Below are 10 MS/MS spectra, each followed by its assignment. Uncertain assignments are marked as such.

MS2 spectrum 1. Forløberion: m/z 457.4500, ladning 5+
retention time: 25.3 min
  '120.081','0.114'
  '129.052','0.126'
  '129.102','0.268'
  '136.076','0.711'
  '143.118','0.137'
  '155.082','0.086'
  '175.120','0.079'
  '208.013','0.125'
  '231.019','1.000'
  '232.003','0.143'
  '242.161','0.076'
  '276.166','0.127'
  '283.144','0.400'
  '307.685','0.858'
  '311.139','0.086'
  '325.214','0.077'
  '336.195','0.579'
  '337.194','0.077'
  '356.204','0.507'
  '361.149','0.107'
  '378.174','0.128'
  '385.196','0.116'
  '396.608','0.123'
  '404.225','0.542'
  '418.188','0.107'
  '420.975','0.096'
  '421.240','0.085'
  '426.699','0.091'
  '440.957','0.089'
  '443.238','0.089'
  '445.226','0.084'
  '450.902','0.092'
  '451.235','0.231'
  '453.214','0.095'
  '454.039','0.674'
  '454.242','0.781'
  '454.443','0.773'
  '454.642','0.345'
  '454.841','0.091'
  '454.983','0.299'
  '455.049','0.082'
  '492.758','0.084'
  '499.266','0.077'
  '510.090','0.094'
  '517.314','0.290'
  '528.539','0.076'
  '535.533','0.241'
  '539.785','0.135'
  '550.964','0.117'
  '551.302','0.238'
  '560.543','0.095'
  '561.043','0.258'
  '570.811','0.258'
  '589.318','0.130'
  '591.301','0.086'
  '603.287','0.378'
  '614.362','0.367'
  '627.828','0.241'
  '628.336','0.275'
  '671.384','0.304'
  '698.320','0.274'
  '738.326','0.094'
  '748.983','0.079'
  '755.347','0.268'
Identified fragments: 175.120 [y1], 276.166 [y2], 404.225 [y3], 517.314 [y4], 614.362 [y5], 307.685 [y5^2+], 671.384 [y6], 336.195 [y6^2+], 492.758 [y9^2+], 570.811 [y10^2+], 627.828 [y11^2+], 454.039 [precursor-17^5+], 385.196 [int. NNR], 120.081 [imm. F], 454.242 [precursor-17^5+ M+1], 454.443 [precursor-17^5+ M+2], 454.642 [precursor-17^5+ M+3]
Plausible peptides:
* (carb)-AFLLDALKNNRPSEGPLQTR (90%)
Calculated mass: 2282.2131 Da

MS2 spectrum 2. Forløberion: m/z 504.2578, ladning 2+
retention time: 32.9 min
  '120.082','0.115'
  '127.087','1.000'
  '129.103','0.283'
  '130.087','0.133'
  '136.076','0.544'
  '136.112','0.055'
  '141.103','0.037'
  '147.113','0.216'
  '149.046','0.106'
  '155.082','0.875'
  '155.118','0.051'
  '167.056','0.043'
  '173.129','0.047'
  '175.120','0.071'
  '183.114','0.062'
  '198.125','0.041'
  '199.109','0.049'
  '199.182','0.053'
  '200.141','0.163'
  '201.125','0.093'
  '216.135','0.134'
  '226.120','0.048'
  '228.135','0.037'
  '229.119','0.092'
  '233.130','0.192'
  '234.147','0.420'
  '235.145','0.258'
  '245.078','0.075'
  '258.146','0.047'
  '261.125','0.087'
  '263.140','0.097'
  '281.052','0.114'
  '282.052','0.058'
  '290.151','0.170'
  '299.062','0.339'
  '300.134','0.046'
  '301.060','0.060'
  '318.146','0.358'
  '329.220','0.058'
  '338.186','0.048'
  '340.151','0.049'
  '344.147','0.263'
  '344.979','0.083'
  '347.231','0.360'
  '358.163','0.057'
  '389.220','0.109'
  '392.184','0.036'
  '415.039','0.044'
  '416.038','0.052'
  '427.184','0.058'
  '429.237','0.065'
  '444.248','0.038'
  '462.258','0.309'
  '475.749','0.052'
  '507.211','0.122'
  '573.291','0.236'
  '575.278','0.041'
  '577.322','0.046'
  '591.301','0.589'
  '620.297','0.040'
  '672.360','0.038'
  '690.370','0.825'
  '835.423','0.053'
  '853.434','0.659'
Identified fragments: 147.113 [y1], 234.147 [y2], 347.231 [y3], 462.258 [y4], 591.301 [y5], 690.370 [y6], 853.434 [y7], 475.749 [y8^2+], 155.082 [b2], 318.146 [b3], 129.103 [y1-18], 130.087 [y1-17], 216.135 [y2-18], 329.220 [y3-18], 444.248 [y4-18], 573.291 [y5-18], 672.360 [y6-18], 835.423 [y7-18], 300.134 [b3-18], 127.087 [a2], 290.151 [a3], 173.129 [int. LS-28], 183.114 [int. LS-18], 201.125 [int. LS], 229.119 [int. VE], 233.130 [int. PY-28], 235.145 [int. YV-28], 245.078 [int. ED], 261.125 [int. PY], 263.140 [int. YV], 340.151 [int. EDL-18], 344.147 [int. VED], 358.163 [int. EDL], 392.184 [int. YVE], 507.211 [int. YVED], 136.076 [imm. Y]
Plausible peptides:
* GPYVEDLSK (99%)
Calculated mass: 1006.4971 Da

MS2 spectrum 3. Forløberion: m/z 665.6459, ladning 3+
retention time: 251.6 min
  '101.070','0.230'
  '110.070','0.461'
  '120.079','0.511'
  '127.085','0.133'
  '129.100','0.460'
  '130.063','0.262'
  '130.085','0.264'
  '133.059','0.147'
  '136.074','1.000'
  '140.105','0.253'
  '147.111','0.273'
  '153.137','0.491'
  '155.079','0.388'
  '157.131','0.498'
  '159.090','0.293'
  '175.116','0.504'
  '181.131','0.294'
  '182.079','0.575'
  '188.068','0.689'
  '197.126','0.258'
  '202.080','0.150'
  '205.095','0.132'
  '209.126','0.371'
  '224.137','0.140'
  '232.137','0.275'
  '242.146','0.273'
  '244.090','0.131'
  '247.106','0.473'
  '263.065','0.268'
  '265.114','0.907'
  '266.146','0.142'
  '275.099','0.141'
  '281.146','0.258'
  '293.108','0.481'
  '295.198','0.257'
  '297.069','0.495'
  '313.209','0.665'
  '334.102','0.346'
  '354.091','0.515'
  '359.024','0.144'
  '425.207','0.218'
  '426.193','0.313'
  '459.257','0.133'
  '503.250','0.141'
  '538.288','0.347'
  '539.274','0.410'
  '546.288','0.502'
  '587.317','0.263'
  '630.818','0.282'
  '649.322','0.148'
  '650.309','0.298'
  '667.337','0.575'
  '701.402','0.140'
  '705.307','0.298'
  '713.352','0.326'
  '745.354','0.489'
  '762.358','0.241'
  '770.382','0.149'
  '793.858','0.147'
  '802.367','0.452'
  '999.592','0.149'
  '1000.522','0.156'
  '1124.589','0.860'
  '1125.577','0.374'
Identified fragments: 175.116 [y1], 232.137 [y2], 459.257 [y4], 587.317 [y5], 1000.522 [y8], 630.818 [y10^2+], 745.354 [y13^2+], 802.367 [y14^2+], 293.108 [b2], 713.352 [y13-64^2+], 793.858 [y14-17^2+], 275.099 [b2-18], 265.114 [a2], 101.070 [imm. Q], 110.070 [imm. H], 136.074 [imm. Y]
Plausible peptides:
* EYVNGGDLM(ox)YHIQQVGR (90%)
Calculated mass: 1993.9316 Da

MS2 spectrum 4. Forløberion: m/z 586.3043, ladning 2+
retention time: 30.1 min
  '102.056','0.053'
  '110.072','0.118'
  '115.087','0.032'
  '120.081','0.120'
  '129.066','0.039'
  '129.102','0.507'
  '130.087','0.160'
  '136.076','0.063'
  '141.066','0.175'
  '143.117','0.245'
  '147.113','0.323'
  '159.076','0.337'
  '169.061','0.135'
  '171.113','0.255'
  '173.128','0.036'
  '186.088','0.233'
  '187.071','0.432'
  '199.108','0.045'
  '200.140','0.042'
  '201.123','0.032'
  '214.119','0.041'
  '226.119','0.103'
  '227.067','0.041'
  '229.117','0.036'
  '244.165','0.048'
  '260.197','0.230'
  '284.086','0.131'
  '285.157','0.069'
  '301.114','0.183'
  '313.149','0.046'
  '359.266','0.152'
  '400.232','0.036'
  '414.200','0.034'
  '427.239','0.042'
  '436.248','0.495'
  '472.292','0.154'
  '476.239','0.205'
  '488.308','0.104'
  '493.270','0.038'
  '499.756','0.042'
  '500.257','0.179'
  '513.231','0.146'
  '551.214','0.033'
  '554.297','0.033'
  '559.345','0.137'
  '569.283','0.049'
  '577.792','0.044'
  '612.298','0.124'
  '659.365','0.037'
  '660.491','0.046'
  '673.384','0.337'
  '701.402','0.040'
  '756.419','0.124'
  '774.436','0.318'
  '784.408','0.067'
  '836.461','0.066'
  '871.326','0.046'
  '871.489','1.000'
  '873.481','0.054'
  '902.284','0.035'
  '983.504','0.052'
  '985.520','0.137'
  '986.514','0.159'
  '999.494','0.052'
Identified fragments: 147.113 [y1], 260.197 [y2], 359.266 [y3], 488.308 [y4], 559.345 [y5], 673.384 [y6], 774.436 [y7], 871.489 [y8], 436.248 [y8^2+], 986.514 [y9], 186.088 [b2], 301.114 [b3], 129.102 [y1-18], 130.087 [y1-17], 756.419 [y7-18], 427.239 [y8-18^2+], 169.061 [b2-17], 284.086 [b3-17], 577.792 [precursor-17^2+], 171.113 [int. PT-28], 199.108 [int. PT], 201.123 [int. EV-28], 229.117 [int. EV], 313.149 [int. PTN], 414.200 [int. NAEV], 513.231 [int. PTNAE], 612.298 [int. PTNAEV], 102.056 [imm. E]
Plausible peptides:
* GQN(deam)PTNAEVLK (55%)
* GQ(deam)NPTNAEVLK (40%)

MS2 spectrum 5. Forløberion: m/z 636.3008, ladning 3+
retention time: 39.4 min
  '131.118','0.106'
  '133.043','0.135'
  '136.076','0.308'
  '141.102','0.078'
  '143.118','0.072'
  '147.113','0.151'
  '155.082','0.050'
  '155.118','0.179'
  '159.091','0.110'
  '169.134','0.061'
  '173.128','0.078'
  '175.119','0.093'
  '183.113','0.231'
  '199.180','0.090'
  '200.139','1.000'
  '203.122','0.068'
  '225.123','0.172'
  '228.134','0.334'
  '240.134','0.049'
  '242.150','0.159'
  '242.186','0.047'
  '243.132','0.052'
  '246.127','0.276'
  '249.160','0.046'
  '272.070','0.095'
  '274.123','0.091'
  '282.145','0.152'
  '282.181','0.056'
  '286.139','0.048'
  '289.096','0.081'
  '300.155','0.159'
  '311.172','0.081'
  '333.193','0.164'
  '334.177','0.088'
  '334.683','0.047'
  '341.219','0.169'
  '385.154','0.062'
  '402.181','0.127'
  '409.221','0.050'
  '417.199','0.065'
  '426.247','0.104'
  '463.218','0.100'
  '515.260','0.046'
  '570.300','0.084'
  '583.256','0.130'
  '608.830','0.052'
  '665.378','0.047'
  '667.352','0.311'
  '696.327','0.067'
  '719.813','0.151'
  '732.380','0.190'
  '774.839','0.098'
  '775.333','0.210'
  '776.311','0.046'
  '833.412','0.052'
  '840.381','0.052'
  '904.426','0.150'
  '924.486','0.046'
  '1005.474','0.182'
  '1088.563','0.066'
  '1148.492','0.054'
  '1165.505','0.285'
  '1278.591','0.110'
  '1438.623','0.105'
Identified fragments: 147.113 [y1], 333.193 [y2], 732.380 [y6], 904.426 [y8], 1005.474 [y9], 1165.505 [y10], 583.256 [y10^2+], 1278.591 [y11], 1438.623 [y12], 719.813 [y12^2+], 840.381 [y14^2+], 228.134 [b2], 341.219 [b3], 774.839 [y13-18^2+], 775.333 [y13-17^2+], 200.139 [a2], 242.150 [int. LQ], 246.127 [int. C(cam)I-28], 274.123 [int. C(cam)I], 289.096 [int. QC(cam)], 402.181 [int. LQC(cam)], 133.043 [imm. C(cam)], 159.091 [imm. W]
Plausible peptides:
* NLLQC(cam)IC(cam)TGN(deam)GRGEWK (99%)
Calculated mass: 1905.8826 Da

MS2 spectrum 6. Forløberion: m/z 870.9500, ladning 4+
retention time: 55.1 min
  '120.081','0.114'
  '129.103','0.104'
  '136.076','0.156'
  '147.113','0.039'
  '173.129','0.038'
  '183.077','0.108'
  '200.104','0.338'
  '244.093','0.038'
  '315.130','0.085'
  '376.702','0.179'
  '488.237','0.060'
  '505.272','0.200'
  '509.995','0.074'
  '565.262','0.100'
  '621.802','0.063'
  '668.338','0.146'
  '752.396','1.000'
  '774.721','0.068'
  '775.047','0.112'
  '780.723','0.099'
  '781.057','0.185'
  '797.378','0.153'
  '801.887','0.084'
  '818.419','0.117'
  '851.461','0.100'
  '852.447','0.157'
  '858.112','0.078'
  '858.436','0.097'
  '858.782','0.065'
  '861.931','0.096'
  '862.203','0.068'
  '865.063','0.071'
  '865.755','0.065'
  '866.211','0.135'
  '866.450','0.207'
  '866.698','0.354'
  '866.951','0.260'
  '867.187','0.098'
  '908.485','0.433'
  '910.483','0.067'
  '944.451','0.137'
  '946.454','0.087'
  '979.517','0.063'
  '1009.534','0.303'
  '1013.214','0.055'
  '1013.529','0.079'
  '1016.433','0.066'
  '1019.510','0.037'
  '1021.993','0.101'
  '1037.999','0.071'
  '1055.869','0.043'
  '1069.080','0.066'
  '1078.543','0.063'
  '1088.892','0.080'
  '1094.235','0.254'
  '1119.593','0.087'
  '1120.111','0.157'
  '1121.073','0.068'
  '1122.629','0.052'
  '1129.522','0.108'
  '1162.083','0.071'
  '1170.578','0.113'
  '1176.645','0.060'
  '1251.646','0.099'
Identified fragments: 147.113 [y1], 752.396 [y6], 376.702 [y6^2+], 851.461 [y7], 908.485 [y8], 1009.534 [y9], 505.272 [y9^2+], 1122.629 [y10], 1069.080 [y19^2+], 1119.593 [y20^2+], 979.517 [y26^3+], 1013.214 [y27^3+], 1094.235 [y29^3+], 200.104 [b2], 315.130 [b3], 1016.433 [b9], 1129.522 [b10], 1021.993 [b18^2+], 1078.543 [b19^2+], 129.103 [y1-18], 183.077 [b2-17], 1170.578 [b21-18^2+], 866.211 [precursor-18^4+], 866.450 [precursor-17^4+], 244.093 [int. QD], 866.698 [precursor-17^4+ M+1], 866.951 [precursor-17^4+ M+2]
Plausible peptides:
* AQDQTQDTQLITVDEKLDITTLTGVPEEHIK with an M+1 precursor (90%)
Calculated mass: 3478.7679 Da

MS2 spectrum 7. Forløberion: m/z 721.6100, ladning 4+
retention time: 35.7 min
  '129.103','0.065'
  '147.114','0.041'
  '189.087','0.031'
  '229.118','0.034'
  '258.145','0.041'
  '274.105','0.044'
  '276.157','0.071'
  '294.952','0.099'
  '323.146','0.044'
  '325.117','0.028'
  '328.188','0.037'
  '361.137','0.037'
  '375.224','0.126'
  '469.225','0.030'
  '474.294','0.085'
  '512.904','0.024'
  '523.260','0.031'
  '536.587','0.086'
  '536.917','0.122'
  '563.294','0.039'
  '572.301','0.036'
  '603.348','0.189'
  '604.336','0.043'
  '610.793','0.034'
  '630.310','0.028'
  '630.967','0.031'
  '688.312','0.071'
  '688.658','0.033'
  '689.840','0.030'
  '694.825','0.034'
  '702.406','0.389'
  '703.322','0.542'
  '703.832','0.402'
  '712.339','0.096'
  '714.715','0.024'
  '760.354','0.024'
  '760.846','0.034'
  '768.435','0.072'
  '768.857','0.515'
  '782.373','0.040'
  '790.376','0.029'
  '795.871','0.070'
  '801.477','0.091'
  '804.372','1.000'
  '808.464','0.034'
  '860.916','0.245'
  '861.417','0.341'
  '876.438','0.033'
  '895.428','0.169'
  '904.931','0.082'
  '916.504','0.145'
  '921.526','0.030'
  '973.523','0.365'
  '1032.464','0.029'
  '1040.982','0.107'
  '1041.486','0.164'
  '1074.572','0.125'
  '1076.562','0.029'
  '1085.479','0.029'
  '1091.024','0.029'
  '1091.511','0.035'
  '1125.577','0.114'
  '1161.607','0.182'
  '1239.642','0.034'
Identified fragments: 147.114 [y1], 276.157 [y2], 375.224 [y3], 474.294 [y4], 702.406 [y6], 801.477 [y7], 916.504 [y8], 973.523 [y9], 1074.572 [y10], 1161.607 [y11], 129.103 [y1-18], 258.145 [y2-18], 572.301 [y11-18^2+], 274.105 [int. GSE], 328.188 [int. VVE], 361.137 [int. SGSE]
Plausible peptides:
* RAIANYEKTSGSEMALSTGDVVEVVEK (90%)
Calculated mass: 2882.4332 Da

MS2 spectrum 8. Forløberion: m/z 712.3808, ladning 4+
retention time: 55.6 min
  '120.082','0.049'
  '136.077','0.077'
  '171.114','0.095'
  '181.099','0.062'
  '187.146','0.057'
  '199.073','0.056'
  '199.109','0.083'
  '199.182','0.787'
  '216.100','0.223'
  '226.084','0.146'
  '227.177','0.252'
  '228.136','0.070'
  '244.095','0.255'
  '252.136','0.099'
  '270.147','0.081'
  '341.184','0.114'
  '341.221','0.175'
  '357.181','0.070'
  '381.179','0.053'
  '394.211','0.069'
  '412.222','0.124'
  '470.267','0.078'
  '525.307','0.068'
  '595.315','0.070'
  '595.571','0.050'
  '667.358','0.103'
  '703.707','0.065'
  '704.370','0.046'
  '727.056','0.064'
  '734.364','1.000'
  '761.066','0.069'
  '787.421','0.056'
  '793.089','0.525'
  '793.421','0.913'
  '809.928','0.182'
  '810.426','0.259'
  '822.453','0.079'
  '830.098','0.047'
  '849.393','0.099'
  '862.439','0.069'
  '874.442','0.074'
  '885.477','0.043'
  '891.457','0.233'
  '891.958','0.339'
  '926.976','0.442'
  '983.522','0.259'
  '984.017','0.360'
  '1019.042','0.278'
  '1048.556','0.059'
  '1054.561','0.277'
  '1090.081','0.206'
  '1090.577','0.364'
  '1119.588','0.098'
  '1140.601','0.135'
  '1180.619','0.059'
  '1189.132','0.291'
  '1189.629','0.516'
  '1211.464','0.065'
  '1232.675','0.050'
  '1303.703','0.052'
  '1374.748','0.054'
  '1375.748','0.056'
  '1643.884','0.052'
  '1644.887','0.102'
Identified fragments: 809.928 [y14^2+], 891.457 [y15^2+], 926.976 [y16^2+], 983.522 [y17^2+], 1019.042 [y18^2+], 1054.561 [y19^2+], 1090.081 [y20^2+], 727.056 [y20^3+], 1140.601 [y21^2+], 1189.132 [y22^2+], 793.089 [y22^3+], 227.177 [b2], 810.426 [b8], 1180.619 [y22-17^2+], 1048.556 [b11-17], 984.017 [b19-17^2+], 199.182 [a2], 120.082 [imm. F], 136.077 [imm. Y], 793.421 [y22^3+ M+1], 891.958 [y15^2+ M+1], 1090.577 [y20^2+ M+1], 1189.629 [y22^2+ M+1]
Plausible peptides:
* IINEPTAAAIAYGLDKREGEKN(deam)ILVF (90%)
Calculated mass: 2845.5226 Da

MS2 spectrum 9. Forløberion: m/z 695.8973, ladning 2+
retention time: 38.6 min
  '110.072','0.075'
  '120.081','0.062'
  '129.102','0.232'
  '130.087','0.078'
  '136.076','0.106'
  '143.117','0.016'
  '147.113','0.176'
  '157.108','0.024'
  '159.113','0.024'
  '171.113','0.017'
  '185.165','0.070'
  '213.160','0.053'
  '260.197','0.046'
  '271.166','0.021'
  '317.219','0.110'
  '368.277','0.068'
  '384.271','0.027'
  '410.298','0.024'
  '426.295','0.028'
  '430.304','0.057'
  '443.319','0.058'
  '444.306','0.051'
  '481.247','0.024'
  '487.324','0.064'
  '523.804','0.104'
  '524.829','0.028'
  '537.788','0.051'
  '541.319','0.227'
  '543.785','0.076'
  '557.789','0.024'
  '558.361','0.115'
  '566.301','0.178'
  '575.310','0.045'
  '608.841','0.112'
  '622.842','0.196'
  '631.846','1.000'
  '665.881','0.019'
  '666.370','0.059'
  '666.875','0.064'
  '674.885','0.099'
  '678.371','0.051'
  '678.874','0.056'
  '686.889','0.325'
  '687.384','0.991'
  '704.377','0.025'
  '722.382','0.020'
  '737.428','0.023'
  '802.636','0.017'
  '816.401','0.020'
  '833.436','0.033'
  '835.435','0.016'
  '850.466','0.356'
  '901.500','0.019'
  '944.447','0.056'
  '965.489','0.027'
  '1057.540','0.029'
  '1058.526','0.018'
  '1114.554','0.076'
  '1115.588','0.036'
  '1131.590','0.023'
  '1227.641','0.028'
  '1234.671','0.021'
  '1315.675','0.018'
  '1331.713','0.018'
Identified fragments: 147.113 [y1], 260.197 [y2], 317.219 [y3], 430.304 [y4], 487.324 [y5], 558.361 [y6], 850.466 [y8], 965.489 [y9], 1234.671 [y11], 426.295 [b3], 541.319 [b4], 704.377 [b5], 833.436 [b6], 481.247 [b8^2+], 537.788 [b9^2+], 1131.590 [b10], 566.301 [b10^2+], 622.842 [b11^2+], 129.102 [y1-18], 130.087 [y1-17], 608.841 [y11-18^2+], 816.401 [b6-17], 1057.540 [b9-17], 1114.554 [b10-17], 557.789 [b10-17^2+], 1227.641 [b11-17], 686.889 [precursor-18^2+], 687.384 [precursor-17^2+], 143.117 [int. GL-28], 171.113 [int. GL], 136.076 [imm. Y]
Plausible peptides:
* RLRDYEAGLGLK (99%)
Calculated mass: 1389.7728 Da

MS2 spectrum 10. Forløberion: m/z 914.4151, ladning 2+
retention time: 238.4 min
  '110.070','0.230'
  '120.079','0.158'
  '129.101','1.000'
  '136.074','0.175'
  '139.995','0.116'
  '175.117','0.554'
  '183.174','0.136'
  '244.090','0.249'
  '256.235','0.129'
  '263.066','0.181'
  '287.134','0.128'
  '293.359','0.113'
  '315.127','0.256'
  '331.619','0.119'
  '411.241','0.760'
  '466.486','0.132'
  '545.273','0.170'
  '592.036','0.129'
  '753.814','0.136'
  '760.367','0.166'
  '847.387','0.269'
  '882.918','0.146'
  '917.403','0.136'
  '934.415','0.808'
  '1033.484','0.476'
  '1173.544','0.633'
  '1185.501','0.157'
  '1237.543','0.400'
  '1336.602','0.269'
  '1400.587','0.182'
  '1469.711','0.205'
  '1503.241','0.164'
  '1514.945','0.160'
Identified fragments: 175.117 [y1], 411.241 [y3], 760.367 [y6], 1237.543 [y11], 917.403 [y8-17], 315.127 [int. GEGA], 110.070 [imm. H], 136.074 [imm. Y]
Plausible peptides:
* IGEGAYGM(ox)VSSAYDHVR (90%)
Calculated mass: 1826.8257 Da

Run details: Source organism: Homo sapiens. Tandem mass spectra were obtained by HCD.